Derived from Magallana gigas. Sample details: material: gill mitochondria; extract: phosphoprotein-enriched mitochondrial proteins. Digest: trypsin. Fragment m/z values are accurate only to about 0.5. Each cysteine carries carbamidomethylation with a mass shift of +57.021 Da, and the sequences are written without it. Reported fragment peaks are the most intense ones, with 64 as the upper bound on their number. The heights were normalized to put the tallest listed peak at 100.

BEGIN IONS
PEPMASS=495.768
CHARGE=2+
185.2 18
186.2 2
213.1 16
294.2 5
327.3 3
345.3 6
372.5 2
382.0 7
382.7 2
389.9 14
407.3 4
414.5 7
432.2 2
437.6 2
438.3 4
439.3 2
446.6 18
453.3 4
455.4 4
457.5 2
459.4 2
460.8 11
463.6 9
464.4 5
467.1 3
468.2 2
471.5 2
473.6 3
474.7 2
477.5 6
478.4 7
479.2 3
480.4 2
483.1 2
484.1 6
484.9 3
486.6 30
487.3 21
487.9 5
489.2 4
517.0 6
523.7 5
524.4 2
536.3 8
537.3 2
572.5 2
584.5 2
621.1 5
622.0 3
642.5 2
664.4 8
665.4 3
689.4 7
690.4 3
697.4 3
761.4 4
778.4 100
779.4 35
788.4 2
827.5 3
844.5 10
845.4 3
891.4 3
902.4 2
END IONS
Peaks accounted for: 185.2: a2; 213.1: b2; 294.2: y2; 327.3: b3; 389.9: y6^2+; 407.3: y3; 438.3: b4-NH3; 446.6: y7^2+; 455.4: b4; 486.6: prec-H2O^2+; 536.3: y4; 537.3: y4 iso1; 664.4: y5; 665.4: y5 iso1; 697.4: b6; 761.4: y6-NH3; 778.4: y6; 779.4: y6 iso1; 827.5: b7-NH3; 844.5: b7; 845.4: b7 iso1; 891.4: y7
Interpretation: VINQEIM(+15.99)K (confident)
PTMs: oxidation on M7
Calculated monoisotopic mass: 989.5216 Da
Matched intensity: 62%
Cleavages seen: 7 of 7
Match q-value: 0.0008
Measured neutral mass: 989.521 Da